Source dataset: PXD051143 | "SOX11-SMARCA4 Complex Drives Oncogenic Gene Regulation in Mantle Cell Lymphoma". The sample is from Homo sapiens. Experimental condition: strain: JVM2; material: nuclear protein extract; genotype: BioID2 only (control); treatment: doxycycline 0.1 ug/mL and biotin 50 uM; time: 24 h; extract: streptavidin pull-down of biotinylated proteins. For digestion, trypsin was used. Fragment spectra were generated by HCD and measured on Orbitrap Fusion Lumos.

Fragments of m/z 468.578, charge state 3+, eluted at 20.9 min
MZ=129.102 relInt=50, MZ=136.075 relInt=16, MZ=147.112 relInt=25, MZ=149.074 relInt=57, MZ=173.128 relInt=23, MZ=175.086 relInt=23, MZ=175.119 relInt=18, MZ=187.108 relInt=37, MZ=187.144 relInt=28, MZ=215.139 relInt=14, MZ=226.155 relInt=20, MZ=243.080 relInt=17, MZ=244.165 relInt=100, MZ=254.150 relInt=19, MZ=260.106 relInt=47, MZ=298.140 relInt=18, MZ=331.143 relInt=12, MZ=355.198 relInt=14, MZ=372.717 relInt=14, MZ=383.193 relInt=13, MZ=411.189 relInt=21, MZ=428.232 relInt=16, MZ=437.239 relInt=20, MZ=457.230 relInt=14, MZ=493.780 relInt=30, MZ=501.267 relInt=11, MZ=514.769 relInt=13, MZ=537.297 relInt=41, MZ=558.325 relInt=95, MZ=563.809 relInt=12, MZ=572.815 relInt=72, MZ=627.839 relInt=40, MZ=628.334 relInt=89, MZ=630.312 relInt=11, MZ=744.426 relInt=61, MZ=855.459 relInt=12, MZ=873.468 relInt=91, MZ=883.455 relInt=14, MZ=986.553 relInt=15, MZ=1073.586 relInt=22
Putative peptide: MQASIEK(+58.01)GGSLPK [moderate, 75%]
Precursor neutral mass: 1402.712 Da
Peak identities:
MZ=129.102 relInt=50 assignment=y1-H2O, MZ=136.075 relInt=16 assignment=n/a, MZ=147.112 relInt=25 assignment=y1, MZ=149.074 relInt=57 assignment=n/a, MZ=173.128 relInt=23 assignment=n/a, MZ=175.086 relInt=23 assignment=n/a, MZ=175.119 relInt=18 assignment=n/a, MZ=187.108 relInt=37 assignment=n/a, MZ=187.144 relInt=28 assignment=n/a, MZ=215.139 relInt=14 assignment=n/a, MZ=226.155 relInt=20 assignment=y2-H2O, MZ=243.080 relInt=17 assignment=b2-NH3, MZ=244.165 relInt=100 assignment=y2, MZ=254.150 relInt=19 assignment=n/a, MZ=260.106 relInt=47 assignment=b2, MZ=298.140 relInt=18 assignment=n/a, MZ=331.143 relInt=12 assignment=b3, MZ=355.198 relInt=14 assignment=int(GSLP), MZ=372.717 relInt=14 assignment=y7++, MZ=383.193 relInt=13 assignment=n/a, MZ=411.189 relInt=21 assignment=n/a, MZ=428.232 relInt=16 assignment=y8-H2O++, MZ=437.239 relInt=20 assignment=y8++, MZ=457.230 relInt=14 assignment=n/a, MZ=493.780 relInt=30 assignment=y9++, MZ=501.267 relInt=11 assignment=n/a, MZ=514.769 relInt=13 assignment=n/a, MZ=537.297 relInt=41 assignment=y10++, MZ=558.325 relInt=95 assignment=y6, MZ=563.809 relInt=12 assignment=y11-H2O++, MZ=572.815 relInt=72 assignment=y11++, MZ=627.839 relInt=40 assignment=y12-H2O++, MZ=628.334 relInt=89 assignment=y12-NH3++, MZ=630.312 relInt=11 assignment=n/a, MZ=744.426 relInt=61 assignment=y7, MZ=855.459 relInt=12 assignment=y8-H2O, MZ=873.468 relInt=91 assignment=y8, MZ=883.455 relInt=14 assignment=n/a, MZ=986.553 relInt=15 assignment=y9, MZ=1073.586 relInt=22 assignment=y10